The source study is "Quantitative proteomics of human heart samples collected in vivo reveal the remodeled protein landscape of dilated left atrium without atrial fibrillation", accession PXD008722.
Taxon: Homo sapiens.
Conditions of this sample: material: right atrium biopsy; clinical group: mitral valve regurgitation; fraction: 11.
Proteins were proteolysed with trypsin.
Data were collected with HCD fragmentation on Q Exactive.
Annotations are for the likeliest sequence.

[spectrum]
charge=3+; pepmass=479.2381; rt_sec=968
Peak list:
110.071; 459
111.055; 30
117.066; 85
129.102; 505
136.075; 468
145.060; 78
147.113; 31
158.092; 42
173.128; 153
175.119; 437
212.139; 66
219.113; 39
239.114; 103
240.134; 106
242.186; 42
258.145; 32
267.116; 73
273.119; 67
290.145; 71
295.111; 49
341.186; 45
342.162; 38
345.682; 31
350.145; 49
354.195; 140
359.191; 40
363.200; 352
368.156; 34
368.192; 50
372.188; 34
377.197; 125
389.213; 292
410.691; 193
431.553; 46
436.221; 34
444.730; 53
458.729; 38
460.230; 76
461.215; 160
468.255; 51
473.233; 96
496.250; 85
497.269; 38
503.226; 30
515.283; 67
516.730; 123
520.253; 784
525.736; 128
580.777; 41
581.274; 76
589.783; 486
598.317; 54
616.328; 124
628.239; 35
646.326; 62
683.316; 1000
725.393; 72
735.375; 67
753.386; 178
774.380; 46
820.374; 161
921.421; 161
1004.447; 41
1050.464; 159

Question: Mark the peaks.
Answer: y1 +R = 175.119, y2 +D = 290.145, y3 +V = 389.213, y4 +M = 520.253, y5 +Y = 683.316, y5++ = 342.162, y6 +H = 820.374, y6++ = 410.691, y7 +T = 921.421, y7++ = 461.215, y8 +E = 1050.464, y8++ = 525.736, y9++ +K = 589.783, y10++ +I = 646.326, y11+++ +S = 460.230, b2 +GS = 145.060, b3 +I = 258.145, b5 +KE = 515.283, b6 +T = 616.328, b7 +H = 753.386, b7++ = 377.197, b8++ +Y = 458.729, y1-NH3 = 158.092, y2-NH3 = 273.119, y3-NH3 = 372.188, y4-NH3 = 503.226, y8-H2O++ = 516.730, y9-H2O++ = 580.777, y9-NH3++ = 581.274, b3-H2O = 240.134, b5-H2O = 497.269, b6-H2O = 598.317, b7-H2O = 735.375, b7-H2O++ = 368.192, a2 = 117.066, a7 = 725.393, parent-H2O+++ = 473.233, internal TH = 239.114, internal IK = 242.186, internal YM-CO = 267.116, internal YM = 295.111, internal ETH-H2O = 350.145, internal KET = 359.191, internal ETH = 368.156, internal KETH = 496.250, immonium H = 110.071, immonium Y = 136.075

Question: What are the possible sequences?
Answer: GSIKETHYMVDR [secure]